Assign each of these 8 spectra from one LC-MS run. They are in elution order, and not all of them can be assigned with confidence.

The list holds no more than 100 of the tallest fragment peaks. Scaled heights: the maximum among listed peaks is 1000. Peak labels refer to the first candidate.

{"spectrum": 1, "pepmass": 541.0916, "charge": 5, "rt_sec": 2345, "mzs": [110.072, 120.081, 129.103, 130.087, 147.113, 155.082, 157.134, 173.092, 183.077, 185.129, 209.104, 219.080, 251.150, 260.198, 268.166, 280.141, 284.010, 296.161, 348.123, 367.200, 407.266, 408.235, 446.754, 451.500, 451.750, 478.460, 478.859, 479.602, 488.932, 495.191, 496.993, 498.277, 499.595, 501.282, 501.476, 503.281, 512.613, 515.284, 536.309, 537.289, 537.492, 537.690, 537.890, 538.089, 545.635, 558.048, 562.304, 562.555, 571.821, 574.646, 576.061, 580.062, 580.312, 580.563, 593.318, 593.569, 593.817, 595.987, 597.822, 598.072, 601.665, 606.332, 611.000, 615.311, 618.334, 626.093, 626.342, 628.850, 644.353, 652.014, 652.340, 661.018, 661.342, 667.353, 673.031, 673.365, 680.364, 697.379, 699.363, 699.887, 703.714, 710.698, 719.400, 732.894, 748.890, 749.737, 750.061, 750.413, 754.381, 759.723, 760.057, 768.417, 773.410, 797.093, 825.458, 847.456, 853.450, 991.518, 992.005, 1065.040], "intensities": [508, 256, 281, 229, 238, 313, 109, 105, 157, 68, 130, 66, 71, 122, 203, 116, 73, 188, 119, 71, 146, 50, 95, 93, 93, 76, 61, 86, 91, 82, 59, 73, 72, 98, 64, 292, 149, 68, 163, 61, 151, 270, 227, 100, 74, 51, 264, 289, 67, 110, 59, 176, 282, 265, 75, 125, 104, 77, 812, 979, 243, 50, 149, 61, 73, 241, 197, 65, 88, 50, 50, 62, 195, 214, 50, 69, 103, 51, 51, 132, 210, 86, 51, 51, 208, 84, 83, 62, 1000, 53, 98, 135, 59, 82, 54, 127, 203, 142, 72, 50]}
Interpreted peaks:
147.113,y1 +K
260.198,y2 +L
407.266,y3 +F
536.309,y4 +E
667.353,y5 +M
754.381,y6 +S
853.450,y7 +V
680.364,y11²⁺
748.890,y12²⁺ +H
499.595,y12³⁺
537.289,y13³⁺ +L
661.018,y16³⁺ +ENK
703.714,y17³⁺ +K
478.460,y20⁵⁺ +AAH
515.284,y22⁵⁺ +AI
129.103,y1-H2O
130.087,y1-NH3
183.077,b2-H2O
296.161,b3-H2O
367.200,b4-H2O
719.400,b13-H2O²⁺
847.456,b15-H2O²⁺
173.092,a2
537.492,parent-H2O⁵⁺
537.690,parent-NH3⁵⁺
280.141,internal AAH
348.123,internal SME
408.235,internal AAHK
495.191,internal SMEF
110.072,Imm-H
120.081,Imm-F
537.890,parent-NH3⁵⁺ iso1
538.089,parent-NH3⁵⁺ iso2
Peptide: EAIAAHKENKLHLQQHVSMEFLK (99%)
Mass error: +1.7 ppm; Observed mass: 2700.422 Da; Order not shown by the fragments: A2-I3, A4-H6, E8-K10, L13-H16

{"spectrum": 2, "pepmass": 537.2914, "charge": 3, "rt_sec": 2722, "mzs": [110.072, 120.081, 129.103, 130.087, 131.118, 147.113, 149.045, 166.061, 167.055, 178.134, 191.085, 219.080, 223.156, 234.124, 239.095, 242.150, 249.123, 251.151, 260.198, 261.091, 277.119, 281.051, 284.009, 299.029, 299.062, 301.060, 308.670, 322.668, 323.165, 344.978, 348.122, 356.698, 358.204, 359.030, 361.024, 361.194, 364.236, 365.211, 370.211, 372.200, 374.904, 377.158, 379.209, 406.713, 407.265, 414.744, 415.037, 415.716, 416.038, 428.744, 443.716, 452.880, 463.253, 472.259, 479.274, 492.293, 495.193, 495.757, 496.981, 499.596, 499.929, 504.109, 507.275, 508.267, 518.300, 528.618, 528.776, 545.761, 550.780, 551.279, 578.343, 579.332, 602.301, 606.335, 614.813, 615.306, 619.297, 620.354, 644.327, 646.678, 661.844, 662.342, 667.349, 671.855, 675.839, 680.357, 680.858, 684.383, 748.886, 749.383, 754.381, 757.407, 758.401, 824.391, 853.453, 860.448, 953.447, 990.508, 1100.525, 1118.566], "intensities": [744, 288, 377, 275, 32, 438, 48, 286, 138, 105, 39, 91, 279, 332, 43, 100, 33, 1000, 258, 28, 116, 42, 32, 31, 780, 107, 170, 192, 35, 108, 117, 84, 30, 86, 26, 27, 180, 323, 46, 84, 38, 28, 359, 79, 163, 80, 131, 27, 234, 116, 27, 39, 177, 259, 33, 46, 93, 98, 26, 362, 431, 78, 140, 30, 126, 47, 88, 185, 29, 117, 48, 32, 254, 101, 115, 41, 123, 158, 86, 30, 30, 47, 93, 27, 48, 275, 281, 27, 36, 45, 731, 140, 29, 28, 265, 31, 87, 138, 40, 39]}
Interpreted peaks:
147.113,y1 +K
260.198,y2 +L
407.265,y3 +F
667.349,y5 +ME
754.381,y6 +S
853.453,y7 +V
990.508,y8 +H
495.757,y8²⁺
1118.566,y9 +Q
680.357,y11²⁺ +LQ
748.886,y12²⁺ +H
499.596,y12³⁺
251.151,b2 +LH
364.236,b3 +L
492.293,b4 +Q
620.354,b5 +Q
757.407,b6 +H
379.209,b6²⁺
428.744,b7²⁺ +V
472.259,b8²⁺ +S
602.301,b10²⁺ +ME
675.839,b11²⁺ +F
129.103,y1-H2O
130.087,y1-NH3
518.300,y4-H2O
550.780,y9-H2O²⁺
551.279,y9-NH3²⁺
614.813,y10-H2O²⁺
615.306,y10-NH3²⁺
463.253,b8-H2O²⁺
528.776,b9-H2O²⁺
223.156,a2
191.085,internal SM-CO
219.080,internal SM
242.150,internal LQ
249.123,internal EF-CO
261.091,internal ME
277.119,internal EF
348.122,internal SME
370.211,internal LQQ
495.193,internal SMEF
110.072,Imm-H
120.081,Imm-F
499.929,y12³⁺ iso1
680.858,y11²⁺ iso1
749.383,y12²⁺ iso1
Peptide: LHLQQHVSMEFLK (99%)
Mass error: +4.8 ppm; Observed mass: 1608.852 Da; Order not shown by the fragments: M9-E10

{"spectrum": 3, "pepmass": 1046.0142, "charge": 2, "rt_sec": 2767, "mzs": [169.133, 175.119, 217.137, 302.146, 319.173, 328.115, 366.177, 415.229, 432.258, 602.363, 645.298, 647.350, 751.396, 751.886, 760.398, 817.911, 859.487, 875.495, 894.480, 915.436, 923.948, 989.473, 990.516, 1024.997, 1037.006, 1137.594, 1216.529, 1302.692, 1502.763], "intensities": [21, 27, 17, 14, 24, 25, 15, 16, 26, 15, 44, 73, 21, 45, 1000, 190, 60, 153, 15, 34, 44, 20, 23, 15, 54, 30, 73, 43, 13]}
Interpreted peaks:
175.119,y1 +R
319.173,y3 +GS
432.258,y4 +L
602.363,y6 +AV
875.495,y9 +SSV
990.516,y10 +D
1137.594,y11 +F
647.350,y12²⁺ +R
760.398,y14²⁺ +PE
817.911,y15²⁺ +D
923.948,y17²⁺ +PD
989.473,y18²⁺ +M
1216.529,b10
915.436,b17²⁺
302.146,y3-NH3
415.229,y4-NH3
1502.763,y14-NH3
751.396,y14-H2O²⁺
751.886,y14-NH3²⁺
217.137,a2
1037.006,parent-H2O²⁺
328.115,internal PDD
645.298,internal PERFD
Peptide: IMPDDPERFDSSVAVLGSR (99%)
Mass error: +1.7 ppm; Observed mass: 2090.014 Da; Order not shown by the fragments: P3-D4, P6-E7, S11-V13, A14-V15

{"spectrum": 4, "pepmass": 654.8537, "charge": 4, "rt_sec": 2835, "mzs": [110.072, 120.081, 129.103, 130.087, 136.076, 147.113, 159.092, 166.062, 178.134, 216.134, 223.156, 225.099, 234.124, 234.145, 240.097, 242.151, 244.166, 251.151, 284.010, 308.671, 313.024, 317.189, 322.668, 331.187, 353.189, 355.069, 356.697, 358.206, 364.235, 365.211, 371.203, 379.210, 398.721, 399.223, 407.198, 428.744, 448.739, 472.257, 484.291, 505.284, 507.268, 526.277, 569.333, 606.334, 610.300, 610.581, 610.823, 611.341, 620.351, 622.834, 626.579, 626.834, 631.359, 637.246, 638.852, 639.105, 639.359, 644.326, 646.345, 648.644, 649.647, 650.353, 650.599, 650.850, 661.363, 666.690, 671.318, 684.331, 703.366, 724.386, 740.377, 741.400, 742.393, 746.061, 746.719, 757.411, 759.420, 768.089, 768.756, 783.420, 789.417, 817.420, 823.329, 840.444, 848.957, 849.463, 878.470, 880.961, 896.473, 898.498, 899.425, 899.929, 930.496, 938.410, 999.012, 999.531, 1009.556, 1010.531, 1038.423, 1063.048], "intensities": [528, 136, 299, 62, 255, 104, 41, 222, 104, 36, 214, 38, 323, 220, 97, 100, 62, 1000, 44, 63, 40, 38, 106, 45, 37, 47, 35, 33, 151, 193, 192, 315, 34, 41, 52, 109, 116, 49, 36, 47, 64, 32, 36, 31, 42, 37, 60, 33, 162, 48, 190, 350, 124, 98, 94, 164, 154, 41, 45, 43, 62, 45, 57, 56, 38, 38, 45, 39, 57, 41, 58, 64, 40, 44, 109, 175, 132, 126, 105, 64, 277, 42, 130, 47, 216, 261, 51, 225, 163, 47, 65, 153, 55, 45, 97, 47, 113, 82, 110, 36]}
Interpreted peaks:
147.113,y1 +K
234.145,y2 +S
371.203,y3 +H
484.291,y4 +L
631.359,y5 +F
759.420,y6 +Q
896.473,y7 +H
448.739,y7²⁺
1009.556,y8 +L
505.284,y8²⁺
569.333,y9²⁺ +K
880.961,y14²⁺
930.496,y15²⁺ +V
999.012,y16²⁺ +H
1063.048,y17²⁺ +Q
789.417,y19³⁺ +LQ
626.579,y20⁴⁺ +H
251.151,b2 +LH
364.235,b3 +L
620.351,b5 +QQ
757.411,b6 +H
379.210,b6²⁺
428.744,b7²⁺ +V
472.257,b8²⁺ +S
610.300,b10²⁺ +M(+15.99)E
407.198,b10³⁺
740.377,b12²⁺ +FL
129.103,y1-H2O
130.087,y1-NH3
216.134,y2-H2O
353.189,y3-H2O
741.400,y6-H2O
742.393,y6-NH3
878.470,y7-H2O
848.957,y14-CH4SO²⁺
898.498,y15-CH4SO²⁺
223.156,a2
638.852,parent-CH4SO⁴⁺
650.353,parent-H2O⁴⁺
650.599,parent-NH3⁴⁺
225.099,internal HS
242.151,internal LQ
507.268,internal HLQQ
526.277,internal LHQF
110.072,Imm-H
120.081,Imm-F
626.834,y20⁴⁺ iso1
639.105,parent-CH4SO⁴⁺ iso1
639.359,parent-CH4SO⁴⁺ iso2
650.850,parent-NH3⁴⁺ iso1
849.463,y14-CH4SO²⁺ iso1
Peptide: LHLQQHVSM(+15.99)EFLKLHQFLHSK (99%)
Mass error: +2.4 ppm; Observed mass: 2615.386 Da; Order not shown by the fragments: M9-E10, F11-L12

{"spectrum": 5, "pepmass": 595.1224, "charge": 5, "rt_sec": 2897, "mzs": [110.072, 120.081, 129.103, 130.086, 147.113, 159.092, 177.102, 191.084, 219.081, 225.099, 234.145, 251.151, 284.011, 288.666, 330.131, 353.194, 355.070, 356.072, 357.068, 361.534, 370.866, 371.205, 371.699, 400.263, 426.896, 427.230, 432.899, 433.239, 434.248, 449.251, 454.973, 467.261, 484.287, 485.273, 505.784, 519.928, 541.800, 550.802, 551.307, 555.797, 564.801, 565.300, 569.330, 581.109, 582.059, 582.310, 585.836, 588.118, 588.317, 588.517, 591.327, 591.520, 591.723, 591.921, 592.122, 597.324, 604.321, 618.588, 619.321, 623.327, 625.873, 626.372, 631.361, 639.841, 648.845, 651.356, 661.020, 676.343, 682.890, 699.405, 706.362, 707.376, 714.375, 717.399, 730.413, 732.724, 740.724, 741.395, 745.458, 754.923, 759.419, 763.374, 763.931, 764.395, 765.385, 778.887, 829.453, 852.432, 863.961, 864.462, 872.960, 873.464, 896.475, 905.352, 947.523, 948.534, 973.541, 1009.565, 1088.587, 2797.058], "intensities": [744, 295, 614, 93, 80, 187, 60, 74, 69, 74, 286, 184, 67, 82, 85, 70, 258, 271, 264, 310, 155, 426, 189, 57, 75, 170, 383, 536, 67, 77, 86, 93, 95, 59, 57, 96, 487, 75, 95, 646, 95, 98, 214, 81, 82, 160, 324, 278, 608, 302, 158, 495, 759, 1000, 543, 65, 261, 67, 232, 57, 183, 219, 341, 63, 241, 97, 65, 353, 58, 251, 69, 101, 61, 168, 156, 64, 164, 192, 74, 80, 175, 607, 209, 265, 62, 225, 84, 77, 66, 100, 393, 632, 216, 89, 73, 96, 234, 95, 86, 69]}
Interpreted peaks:
147.113,y1 +K
234.145,y2 +S
371.205,y3 +H
484.287,y4 +L
631.361,y5 +F
759.419,y6 +Q
896.475,y7 +H
1009.565,y8 +L
569.330,y9²⁺ +K
625.873,y10²⁺ +L
699.405,y11²⁺ +F
763.931,y12²⁺ +E
829.453,y13²⁺ +M
872.960,y14²⁺ +S
582.310,y14³⁺
661.020,y16³⁺ +HV
485.273,b4
564.801,b9²⁺
129.103,y1-H2O
130.086,y1-NH3
353.194,y3-H2O
177.102,y3-H2O²⁺
741.395,y6-H2O
371.699,y6-NH3²⁺
754.923,y12-H2O²⁺
863.961,y14-H2O²⁺
864.462,y14-NH3²⁺
467.261,b4-H2O
604.321,b5-H2O
717.399,b6-H2O
555.797,b9-H2O²⁺
648.845,b11-H2O²⁺
714.375,b12-H2O²⁺
778.887,b13-H2O²⁺
852.432,b14-H2O²⁺
591.520,parent-H2O⁵⁺
591.723,parent-NH3⁵⁺
191.084,internal SM-CO
219.081,internal SM
225.099,internal HS
251.151,internal LH
110.072,Imm-H
120.081,Imm-F
565.300,b9²⁺ iso1
591.921,parent-NH3⁵⁺ iso1
592.122,parent-NH3⁵⁺ iso2
626.372,y10²⁺ iso1
873.464,y14²⁺ iso1
Peptide: ENKLHLQQHVSMEFLKLHQFLHSK (99%)
Mass error: +3.6 ppm; Observed mass: 2970.576 Da; Order not shown by the fragments: E1-L4, H5-Q8

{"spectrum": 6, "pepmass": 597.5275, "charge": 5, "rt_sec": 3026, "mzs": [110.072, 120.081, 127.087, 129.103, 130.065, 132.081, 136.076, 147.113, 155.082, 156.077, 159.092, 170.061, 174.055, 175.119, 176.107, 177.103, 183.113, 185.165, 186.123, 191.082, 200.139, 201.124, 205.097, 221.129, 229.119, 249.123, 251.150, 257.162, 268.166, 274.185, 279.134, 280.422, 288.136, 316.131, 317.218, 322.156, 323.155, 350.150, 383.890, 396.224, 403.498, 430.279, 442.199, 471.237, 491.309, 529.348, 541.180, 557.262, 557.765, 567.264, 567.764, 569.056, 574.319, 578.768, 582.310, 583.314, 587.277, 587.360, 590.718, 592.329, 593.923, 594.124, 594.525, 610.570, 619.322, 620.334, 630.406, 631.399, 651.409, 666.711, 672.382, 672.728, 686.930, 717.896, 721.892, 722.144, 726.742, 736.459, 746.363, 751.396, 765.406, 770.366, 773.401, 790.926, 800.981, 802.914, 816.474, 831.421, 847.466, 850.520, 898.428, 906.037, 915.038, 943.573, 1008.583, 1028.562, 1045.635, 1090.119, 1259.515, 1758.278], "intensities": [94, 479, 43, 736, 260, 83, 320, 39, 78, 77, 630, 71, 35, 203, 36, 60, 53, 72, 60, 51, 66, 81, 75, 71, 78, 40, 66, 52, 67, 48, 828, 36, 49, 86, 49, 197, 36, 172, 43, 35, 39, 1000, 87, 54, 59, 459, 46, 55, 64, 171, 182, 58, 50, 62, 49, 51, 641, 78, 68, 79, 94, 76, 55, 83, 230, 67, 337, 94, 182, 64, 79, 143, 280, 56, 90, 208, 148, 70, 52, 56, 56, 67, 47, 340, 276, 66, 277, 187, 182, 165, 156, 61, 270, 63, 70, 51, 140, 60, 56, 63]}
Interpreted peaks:
175.119,y1 +R
274.185,y2 +V
430.279,y4 +GV
529.348,y5 +V
816.474,y7 +WT
587.360,y10²⁺ +KTK
651.409,y11²⁺ +K
686.930,y12²⁺ +A
736.459,y13²⁺ +V
491.309,y13³⁺
800.981,y14²⁺ +E
850.520,y15²⁺ +V
915.038,y16²⁺ +E
672.382,y17³⁺ +W
726.742,y18³⁺ +Y
257.162,y2-NH3
906.037,y16-H2O²⁺
593.923,parent-H2O⁵⁺
594.124,parent-NH3⁵⁺
120.081,Imm-F
136.076,Imm-Y
159.092,Imm-W
Peptide: (+42.01)-GFTSGKWYWEVEVAKKTKWTVGVVR (80%) or GFTSGK(+42.01)WYWEVEVAKKTKWTVGVVR (10%)
Observed mass: 2982.601 Da

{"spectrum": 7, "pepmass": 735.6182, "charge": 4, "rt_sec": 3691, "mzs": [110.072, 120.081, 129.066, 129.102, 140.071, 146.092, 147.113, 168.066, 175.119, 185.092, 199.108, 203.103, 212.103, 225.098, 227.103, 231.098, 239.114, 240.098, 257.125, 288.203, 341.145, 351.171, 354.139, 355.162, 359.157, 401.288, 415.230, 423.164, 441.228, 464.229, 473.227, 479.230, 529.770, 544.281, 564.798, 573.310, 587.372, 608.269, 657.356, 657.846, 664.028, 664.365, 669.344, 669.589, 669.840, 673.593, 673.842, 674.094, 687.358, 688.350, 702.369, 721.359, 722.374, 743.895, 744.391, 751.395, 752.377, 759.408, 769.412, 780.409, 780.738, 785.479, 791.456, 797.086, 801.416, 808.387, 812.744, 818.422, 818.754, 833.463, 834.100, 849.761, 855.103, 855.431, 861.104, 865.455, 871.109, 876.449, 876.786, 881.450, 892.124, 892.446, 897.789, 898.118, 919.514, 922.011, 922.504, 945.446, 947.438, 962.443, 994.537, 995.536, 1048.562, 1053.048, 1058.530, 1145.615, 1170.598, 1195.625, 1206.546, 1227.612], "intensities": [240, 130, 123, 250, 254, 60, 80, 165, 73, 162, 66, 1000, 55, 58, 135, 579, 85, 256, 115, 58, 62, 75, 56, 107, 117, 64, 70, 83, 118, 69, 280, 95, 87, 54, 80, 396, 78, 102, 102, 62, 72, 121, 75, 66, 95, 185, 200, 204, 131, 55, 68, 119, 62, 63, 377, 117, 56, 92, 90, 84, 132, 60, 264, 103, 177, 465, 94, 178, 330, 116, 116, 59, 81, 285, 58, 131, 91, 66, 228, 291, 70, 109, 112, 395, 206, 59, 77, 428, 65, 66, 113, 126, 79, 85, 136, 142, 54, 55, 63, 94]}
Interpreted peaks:
147.113,y1 +K
351.171,y3 +GM(+15.99)
479.230,y4 +Q
608.269,y5 +E
721.359,y6 +L
808.387,y7 +S
945.446,y8 +H
473.227,y8²⁺
1058.530,y9 +L
529.770,y9²⁺
687.358,y12²⁺ +TTL
743.895,y13²⁺ +I
801.416,y14²⁺ +D
865.455,y15²⁺ +K
922.011,y16²⁺ +L
995.536,y17²⁺ +F
664.028,y17³⁺
1053.048,y18²⁺ +D
702.369,y18³⁺
751.395,y19³⁺ +F
780.409,y20³⁺ +S
818.422,y21³⁺ +N
861.104,y22³⁺ +Q
231.098,b2 +TE
359.157,b3 +Q
129.102,y1-H2O
415.230,y4-CH4SO
657.356,y6-CH4SO
744.391,y7-CH4SO
881.450,y8-CH4SO
441.228,y8-CH4SO²⁺
994.537,y9-CH4SO
769.412,y14-CH4SO²⁺
833.463,y15-CH4SO²⁺
341.145,b3-H2O
203.103,a2
110.072,Imm-H
120.081,Imm-F
664.365,y17³⁺ iso1
780.738,y20³⁺ iso1
818.754,y21³⁺ iso1
Peptide: TEQQNSFDFLKDITTLLHSLEQGM(+15.99)K (99%)
Mass error: +1.9 ppm; Observed mass: 2938.444 Da; Order not shown by the fragments: T1-E2, T14-L16, G23-M24

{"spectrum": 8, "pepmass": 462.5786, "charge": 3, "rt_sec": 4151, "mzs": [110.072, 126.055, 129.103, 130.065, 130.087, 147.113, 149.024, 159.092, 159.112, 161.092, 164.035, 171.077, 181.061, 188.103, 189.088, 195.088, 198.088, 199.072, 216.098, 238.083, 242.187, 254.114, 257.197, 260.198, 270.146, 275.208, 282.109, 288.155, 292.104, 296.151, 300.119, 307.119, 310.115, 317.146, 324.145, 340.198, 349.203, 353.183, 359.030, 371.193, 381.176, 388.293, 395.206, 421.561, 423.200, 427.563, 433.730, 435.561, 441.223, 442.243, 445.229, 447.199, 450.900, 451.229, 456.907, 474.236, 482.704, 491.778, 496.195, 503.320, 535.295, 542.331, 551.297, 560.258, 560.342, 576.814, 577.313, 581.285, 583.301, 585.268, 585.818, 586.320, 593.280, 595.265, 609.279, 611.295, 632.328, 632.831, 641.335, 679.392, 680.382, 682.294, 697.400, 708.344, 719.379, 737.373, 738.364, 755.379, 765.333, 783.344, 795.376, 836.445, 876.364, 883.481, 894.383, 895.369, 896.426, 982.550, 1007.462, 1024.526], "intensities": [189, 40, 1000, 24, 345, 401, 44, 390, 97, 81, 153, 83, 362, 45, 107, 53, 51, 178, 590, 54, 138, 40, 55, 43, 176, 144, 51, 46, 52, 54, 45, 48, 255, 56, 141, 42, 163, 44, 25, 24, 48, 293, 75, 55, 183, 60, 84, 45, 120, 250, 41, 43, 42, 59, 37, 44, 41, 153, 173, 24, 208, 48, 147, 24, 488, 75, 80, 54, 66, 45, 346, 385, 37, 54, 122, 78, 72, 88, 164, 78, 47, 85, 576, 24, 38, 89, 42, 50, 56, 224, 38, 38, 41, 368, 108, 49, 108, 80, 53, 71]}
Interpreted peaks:
147.113,y1 +K
275.208,y2 +K
388.293,y3 +I
503.320,y4 +D
560.342,y5 +G
697.400,y6 +H
349.203,y6²⁺
883.481,y7 +W
442.243,y7²⁺
982.550,y8 +V
491.778,y8²⁺
535.295,y9²⁺ +S
585.818,y10²⁺ +T
216.098,b2 +SQ
317.146,b3 +T
129.103,y1-H2O
130.087,y1-NH3
257.197,y2-H2O
542.331,y5-H2O
679.392,y6-H2O
340.198,y6-H2O²⁺
433.730,y7-NH3²⁺
576.814,y10-H2O²⁺
641.335,y11-NH3²⁺
198.088,b2-H2O
199.072,b2-NH3
300.119,b3-NH3
188.103,a2
456.907,parent-NH3³⁺
161.092,internal TS-CO
171.077,internal TS-H2O
189.088,internal TS
195.088,internal HG
242.187,internal IK
270.146,internal TSV-H2O
288.155,internal TSV
296.151,internal WH-CO
310.115,internal HGD
324.145,internal WH
423.200,internal HGDI
474.236,internal TSVW
496.195,internal WHGD
110.072,Imm-H
159.092,Imm-W
577.313,y10-H2O²⁺ iso1
586.320,y10²⁺ iso1
Peptide: SQTSVWHGDIKK (99%)
Mass error: +2.9 ppm; Observed mass: 1384.714 Da; Order not shown by the fragments: S1-Q2

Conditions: Organism: Homo sapiens. Digestion of the proteins employed trypsin. The data were collected using HCD fragmentation.